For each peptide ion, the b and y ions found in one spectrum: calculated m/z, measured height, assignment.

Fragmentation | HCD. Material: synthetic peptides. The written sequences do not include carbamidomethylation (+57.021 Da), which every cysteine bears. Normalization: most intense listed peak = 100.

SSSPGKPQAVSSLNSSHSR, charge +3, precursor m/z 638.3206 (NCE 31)
Masse 175.071 Int. 20 b(2)
Masse 175.119 Int. 5 y(1)
Masse 200.109 Int. 4 y(3)^2+
Masse 262.103 Int. 4 b(3)
Masse 262.151 Int. 11 y(2)
Masse 287.141 Int. 5 y(5)^2+
Masse 344.162 Int. 8 y(6)^2+
Masse 399.210 Int. 8 y(3)
Masse 400.704 Int. 8 y(7)^2+
Masse 420.714 Int. 13 b(9)^2+
Masse 444.220 Int. 11 y(8)^2+
Masse 470.248 Int. 6 b(10)^2+
Masse 486.242 Int. 14 y(4)
Masse 487.736 Int. 16 y(9)^2+
Masse 513.764 Int. 4 b(11)^2+
Masse 537.270 Int. 6 y(10)^2+
Masse 573.274 Int. 28 y(5)
Masse 685.345 Int. 43 y(13)^2+
Masse 687.317 Int. 68 y(6)
Masse 749.392 Int. 7 y(14)^2+
Masse 769.384 Int. 4 b(8)
Masse 777.903 Int. 13 y(15)^2+
Masse 800.401 Int. 21 y(7)
Masse 826.429 Int. 100 y(16)^2+
Masse 840.421 Int. 23 b(9)
Masse 869.945 Int. 40 y(17)^2+
Masse 887.433 Int. 28 y(8)
Masse 939.489 Int. 11 b(10)
Masse 974.465 Int. 70 y(9)
Masse 1073.533 Int. 7 y(10)
Masse 1113.553 Int. 5 b(12)
Masse 1144.571 Int. 7 y(11)
Masse 1369.682 Int. 19 y(13)

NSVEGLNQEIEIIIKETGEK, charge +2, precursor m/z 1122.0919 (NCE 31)
Masse 147.113 Int. 12 y(1)
Masse 202.082 Int. 45 b(2)
Masse 276.155 Int. 4 y(2)
Masse 301.151 Int. 61 b(3)
Masse 333.177 Int. 25 y(3)
Masse 430.193 Int. 26 b(4)
Masse 434.225 Int. 54 y(4)
Masse 487.215 Int. 26 b(5)
Masse 563.267 Int. 61 y(5)
Masse 600.299 Int. 23 b(6)
Masse 691.362 Int. 100 y(6)
Masse 714.342 Int. 16 b(7)
Masse 804.446 Int. 80 y(7)
Masse 822.446 Int. 29 y(14)^2+
Masse 842.400 Int. 20 b(8)
Masse 878.988 Int. 6 y(15)^2+
Masse 907.499 Int. 66 y(16)^2+
Masse 917.530 Int. 82 y(8)
Masse 971.443 Int. 20 b(9)
Masse 972.020 Int. 61 y(17)^2+
Masse 1021.554 Int. 32 y(18)^2+
Masse 1030.614 Int. 50 y(9)
Masse 1065.070 Int. 14 y(19)^2+
Masse 1084.527 Int. 6 b(10)
Masse 1159.657 Int. 74 y(10)
Masse 1213.570 Int. 12 b(11)
Masse 1272.741 Int. 61 y(11)
Masse 1326.654 Int. 7 b(12)
Masse 1401.784 Int. 48 y(12)
Masse 1529.842 Int. 25 y(13)
Masse 1643.885 Int. 42 y(14)
Masse 1813.991 Int. 13 y(16)
Masse 1943.033 Int. 6 y(17)

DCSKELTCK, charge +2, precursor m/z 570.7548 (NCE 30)
Masse 147.113 Int. 39 y(1)
Masse 276.065 Int. 18 b(2)
Masse 307.143 Int. 38 y(2)
Masse 363.097 Int. 9 b(3)
Masse 408.191 Int. 34 y(3)
Masse 433.226 Int. 14 y(7)^2+
Masse 513.241 Int. 100 y(8)^2+
Masse 521.275 Int. 27 y(4)
Masse 650.318 Int. 40 y(5)
Masse 778.413 Int. 38 y(6)
Masse 865.445 Int. 58 y(7)

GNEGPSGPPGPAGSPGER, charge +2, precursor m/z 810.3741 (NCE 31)
Masse 172.072 Int. 8 b(2)
Masse 175.119 Int. 9 y(1)
Masse 301.114 Int. 6 b(3)
Masse 358.136 Int. 4 b(4)
Masse 361.183 Int. 2 y(3)
Masse 458.236 Int. 41 y(4)
Masse 462.730 Int. 5 y(10)^2+
Masse 511.257 Int. 96 y(11)^2+
Masse 539.767 Int. 14 y(12)^2+
Masse 542.221 Int. 6 b(6)
Masse 545.268 Int. 8 y(5)
Masse 599.242 Int. 10 b(7)
Masse 602.289 Int. 16 y(6)
Masse 631.810 Int. 54 y(14)^2+
Masse 660.321 Int. 33 y(15)^2+
Masse 673.326 Int. 4 y(7)
Masse 696.295 Int. 2 b(8)
Masse 724.842 Int. 5 y(16)^2+
Masse 770.379 Int. 29 y(8)
Masse 793.348 Int. 3 b(9)
Masse 827.401 Int. 20 y(9)
Masse 850.369 Int. 3 b(10)
Masse 924.453 Int. 60 y(10)
Masse 1021.506 Int. 100 y(11)
Masse 1075.480 Int. 2 b(13)
Masse 1078.528 Int. 62 y(12)
Masse 1162.512 Int. 4 b(14)
Masse 1165.560 Int. 8 y(13)
Masse 1262.612 Int. 17 y(14)
Masse 1319.634 Int. 7 y(15)

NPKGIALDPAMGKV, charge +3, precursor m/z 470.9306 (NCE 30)
Masse 118.086 Int. 11 y(1)
Masse 212.103 Int. 4 b(2)
Masse 246.181 Int. 9 y(2)
Masse 291.174 Int. 5 b(6)^2+
Masse 301.670 Int. 100 y(6)^2+
Masse 303.203 Int. 22 y(3)
Masse 340.198 Int. 7 b(3)
Masse 359.184 Int. 6 y(7)^2+
Masse 397.219 Int. 11 b(4)
Masse 405.229 Int. 7 b(8)^2+
Masse 434.243 Int. 36 y(4)
Masse 453.756 Int. 3 b(9)^2+
Masse 505.280 Int. 37 y(5)
Masse 510.303 Int. 17 b(5)
Masse 581.341 Int. 63 b(6)
Masse 602.333 Int. 78 y(6)
Masse 694.425 Int. 16 b(7)
Masse 717.360 Int. 10 y(7)
Masse 809.452 Int. 30 b(8)

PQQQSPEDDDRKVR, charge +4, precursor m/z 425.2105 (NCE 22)
Masse 175.119 Int. 1 y(1)
Masse 226.119 Int. 2 b(2)
Masse 279.695 Int. 1 y(4)^2+
Masse 337.209 Int. 5 y(5)^2+
Masse 354.177 Int. 5 b(3)
Masse 377.191 Int. 22 y(9)^3+
Masse 394.722 Int. 1 y(6)^2+
Masse 406.202 Int. 2 y(10)^3+
Masse 452.236 Int. 6 y(7)^2+
Masse 482.236 Int. 16 b(4)
Masse 516.757 Int. 8 y(8)^2+
Masse 565.283 Int. 100 y(9)^2+
Masse 569.268 Int. 7 b(5)
Masse 608.799 Int. 6 y(10)^2+

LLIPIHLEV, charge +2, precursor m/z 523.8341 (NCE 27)
Masse 118.086 Int. 2 y(1)
Masse 227.175 Int. 100 b(2)
Masse 247.129 Int. 1 y(2)
Masse 340.259 Int. 10 b(3)
Masse 344.231 Int. 1 b(6)^2+
Masse 354.208 Int. 8 y(6)^2+
Masse 360.213 Int. 1 y(3)
Masse 400.773 Int. 1 b(7)^2+
Masse 410.750 Int. 16 y(7)^2+
Masse 437.312 Int. 1 b(4)
Masse 465.295 Int. 1 b(8)^2+
Masse 497.272 Int. 11 y(4)
Masse 610.356 Int. 2 y(5)
Masse 687.455 Int. 1 b(6)
Masse 707.409 Int. 88 y(6)
Masse 800.539 Int. 1 b(7)
Masse 820.493 Int. 42 y(7)
Masse 929.582 Int. 1 b(8)
Masse 933.577 Int. 4 y(8)

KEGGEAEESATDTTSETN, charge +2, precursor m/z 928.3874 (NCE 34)
Masse 133.061 Int. 47 y(1)
Masse 234.108 Int. 100 y(2)
Masse 258.145 Int. 5 b(2)
Masse 315.166 Int. 2 b(3)
Masse 363.151 Int. 6 y(3)
Masse 372.188 Int. 2 b(4)
Masse 450.183 Int. 11 y(4)
Masse 459.196 Int. 2 b(9)^2+
Masse 494.715 Int. 3 b(10)^2+
Masse 501.230 Int. 14 b(5)
Masse 545.238 Int. 8 b(11)^2+
Masse 551.231 Int. 7 y(5)
Masse 572.267 Int. 18 b(6)
Masse 602.752 Int. 9 b(12)^2+
Masse 652.278 Int. 5 y(6)
Masse 653.276 Int. 21 b(13)^2+
Masse 701.310 Int. 27 b(7)
Masse 767.305 Int. 2 y(7)
Masse 830.353 Int. 31 b(8)
Masse 862.361 Int. 2 b(17)^2+
Masse 868.353 Int. 3 y(8)
Masse 917.385 Int. 19 b(9)
Masse 988.422 Int. 31 b(10)
Masse 1026.422 Int. 2 y(10)
Masse 1089.469 Int. 21 b(11)
Masse 1204.496 Int. 26 b(12)
Masse 1305.544 Int. 9 b(13)
Masse 1406.592 Int. 5 b(14)
Masse 1493.624 Int. 1 b(15)

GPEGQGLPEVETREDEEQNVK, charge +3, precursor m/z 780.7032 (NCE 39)
Masse 147.113 Int. 47 y(1)
Masse 155.081 Int. 100 b(2)
Masse 246.181 Int. 24 y(2)
Masse 284.124 Int. 56 b(3)
Masse 341.146 Int. 14 b(4)
Masse 360.224 Int. 17 y(3)
Masse 469.204 Int. 5 b(5)
Masse 488.283 Int. 3 y(4)
Masse 624.297 Int. 9 y(10)^2+
Masse 738.352 Int. 10 y(12)^2+
Masse 746.368 Int. 5 y(6)
Masse 851.400 Int. 42 y(14)^2+
Masse 936.453 Int. 9 y(16)^2+
Masse 1028.993 Int. 3 y(18)^2+
Masse 1247.586 Int. 5 y(10)
Masse 1475.697 Int. 5 y(12)
Masse 1604.740 Int. 4 y(13)
Masse 1701.793 Int. 25 y(14)

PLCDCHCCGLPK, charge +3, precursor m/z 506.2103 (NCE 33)
Masse 147.113 Int. 22 y(1)
Masse 211.144 Int. 19 b(2)
Masse 244.166 Int. 100 y(2)
Masse 357.250 Int. 2 y(3)
Masse 371.175 Int. 7 b(3)
Masse 392.149 Int. 2 b(6)^2+
Masse 414.271 Int. 3 y(4)
Masse 436.199 Int. 5 y(7)^2+
Masse 472.165 Int. 3 b(7)^2+
Masse 486.202 Int. 12 b(4)
Masse 516.215 Int. 17 y(8)^2+
Masse 552.180 Int. 6 b(8)^2+
Masse 573.728 Int. 10 y(9)^2+
Masse 574.302 Int. 6 y(5)
Masse 580.691 Int. 28 b(9)^2+
Masse 646.232 Int. 4 b(5)
Masse 653.743 Int. 46 y(10)^2+
Masse 710.285 Int. 36 y(11)^2+
Masse 734.332 Int. 15 y(6)
Masse 783.291 Int. 3 b(6)
Masse 871.391 Int. 5 y(7)
Masse 1031.422 Int. 3 y(8)
Masse 1146.449 Int. 4 y(9)
Masse 1160.374 Int. 3 b(9)